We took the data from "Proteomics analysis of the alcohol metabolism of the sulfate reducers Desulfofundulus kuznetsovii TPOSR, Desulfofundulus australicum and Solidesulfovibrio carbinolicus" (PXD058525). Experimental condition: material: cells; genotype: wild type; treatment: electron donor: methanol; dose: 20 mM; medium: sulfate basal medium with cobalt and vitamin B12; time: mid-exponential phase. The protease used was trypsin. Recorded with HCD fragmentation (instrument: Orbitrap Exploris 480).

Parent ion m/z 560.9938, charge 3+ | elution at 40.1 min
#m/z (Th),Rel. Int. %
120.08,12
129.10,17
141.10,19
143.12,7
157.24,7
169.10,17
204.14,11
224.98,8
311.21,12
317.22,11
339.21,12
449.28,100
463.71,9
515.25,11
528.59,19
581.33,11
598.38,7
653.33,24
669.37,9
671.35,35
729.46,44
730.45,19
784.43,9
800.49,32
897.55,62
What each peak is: 129.10 = y1-H2O | 141.10 = int PA-CO | 169.10 = int PA | 204.14 = y2 | 317.22 = y3 | 339.21 = int GIPA | 449.28 = y9^2 | 515.25 = b5 | 581.33 = int PAGLIE | 653.33 = b7-H2O | 671.35 = b7 | 729.46 = y7 | 784.43 = b8 | 800.49 = y8 | 897.55 = y9
Best candidate: QLSADVGIPAGLIELGK - fairly confident
Elemental formula: C75H129N19O24; Calculated mass: 1679.9458 Da; Share of listed intensity explained: 79%; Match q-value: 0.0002; Order not shown by the fragments: Q1-D5, V6-G7, G11-E14, G16-K17